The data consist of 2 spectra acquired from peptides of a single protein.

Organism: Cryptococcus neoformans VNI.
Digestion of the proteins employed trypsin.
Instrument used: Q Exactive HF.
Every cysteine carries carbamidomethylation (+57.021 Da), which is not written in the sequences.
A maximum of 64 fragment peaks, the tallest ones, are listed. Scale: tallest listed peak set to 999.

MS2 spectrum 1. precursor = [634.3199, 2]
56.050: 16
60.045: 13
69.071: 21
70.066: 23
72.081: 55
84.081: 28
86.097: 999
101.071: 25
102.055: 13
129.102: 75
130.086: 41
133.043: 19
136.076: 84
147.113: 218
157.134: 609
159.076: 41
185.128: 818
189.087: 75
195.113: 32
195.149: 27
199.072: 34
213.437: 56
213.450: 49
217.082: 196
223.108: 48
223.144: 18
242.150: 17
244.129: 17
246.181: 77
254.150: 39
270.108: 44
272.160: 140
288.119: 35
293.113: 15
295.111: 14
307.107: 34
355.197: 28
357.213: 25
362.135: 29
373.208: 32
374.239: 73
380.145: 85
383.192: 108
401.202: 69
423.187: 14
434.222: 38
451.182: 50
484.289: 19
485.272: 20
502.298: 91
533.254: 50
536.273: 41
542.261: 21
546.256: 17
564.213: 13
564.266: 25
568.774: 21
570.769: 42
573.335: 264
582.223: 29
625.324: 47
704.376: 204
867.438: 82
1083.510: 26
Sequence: IASEYMAQQVK
Posterior probability: 99%
Ion assignments: 86.097 (Imm-L/I) | 185.128 (b_2) | 157.134 (a_2) | 573.335 (y_5) | 147.113 (y_1) | 704.376 (y_6) | 217.082 (internal-SE) | 272.160 (b_3) | 383.192 (b_4-H2O) | 502.298 (y_4) | 380.145 (internal-SEY) | 136.076 (Imm-Y) | 867.438 (y_7) | 246.181 (y_2) | 129.102 (y_1-H2O) | 189.087 (internal-SE-CO) | 374.239 (y_3) | 401.202 (b_4) | 72.081 (Imm-V) | 451.182 (internal-ASEY) | 533.254 (y_9-H2O^2) | 270.108 (internal-ASE-H2O) | 130.086 (y_1-NH3) | 159.076 (internal-AS) | 536.273 (a_5) | 254.150 (b_3-H2O) | 434.222 (y_7^2) | 288.119 (internal-ASE) | 199.072 (internal-SE-H2O) | 373.208 (a_4) | 362.135 (internal-SEY-H2O) | 84.081 (Imm-K-NH3) | 1083.510 (y_9) | 357.213 (y_3-NH3) | 101.071 (Imm-Q) | 564.266 (b_5) | 568.774 (y_10-H2O^2) | 542.261 (y_9^2) | 485.272 (y_4-NH3) | 484.289 (y_4-H2O) | 546.256 (b_5-H2O) | 293.113 (internal-EY) | 295.111 (internal-YM) | 102.055 (Imm-E) | 60.045 (Imm-S)

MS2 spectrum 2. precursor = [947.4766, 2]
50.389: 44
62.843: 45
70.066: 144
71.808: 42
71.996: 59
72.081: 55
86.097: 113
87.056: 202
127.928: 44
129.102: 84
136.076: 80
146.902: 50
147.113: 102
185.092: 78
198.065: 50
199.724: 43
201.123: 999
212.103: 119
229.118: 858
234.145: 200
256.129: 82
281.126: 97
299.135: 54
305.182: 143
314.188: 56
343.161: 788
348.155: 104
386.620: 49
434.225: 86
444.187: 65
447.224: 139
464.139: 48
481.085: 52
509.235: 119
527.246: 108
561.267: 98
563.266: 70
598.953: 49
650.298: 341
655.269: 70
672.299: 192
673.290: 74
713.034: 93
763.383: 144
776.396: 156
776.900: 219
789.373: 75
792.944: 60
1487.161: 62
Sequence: DINPSYVQTILSEEASK
Posterior probability: 99%
Ion assignments: 201.123 (a_2) | 229.118 (b_2) | 343.161 (b_3) | 650.298 (y_6) | 776.900 (y_14^2 13C) | 87.056 (Imm-N) | 234.145 (y_2) | 672.299 (b_6-H2O) | 776.396 (y_14^2) | 763.383 (y_7) | 70.066 (Imm-P) | 305.182 (y_3) | 447.224 (internal-PSYV) | 509.235 (b_5-H2O) | 212.103 (internal-NP) | 86.097 (Imm-L/I) | 527.246 (b_5) | 348.155 (internal-PSY) | 147.113 (y_1) | 281.126 (internal-NPS-H2O) | 434.225 (y_4) | 129.102 (y_1-H2O) | 136.076 (Imm-Y) | 185.092 (internal-PS) | 789.373 (b_7) | 563.266 (y_5) | 72.081 (Imm-V) | 299.135 (internal-NPS)

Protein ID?
Malate synthase (CNAG_05653, J9W232).

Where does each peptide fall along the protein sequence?
DINPSYVQTILSEEASK (469-485), IASEYMAQQVK (499-509).

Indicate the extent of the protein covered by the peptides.
They cover 28 of 538 residues (5%).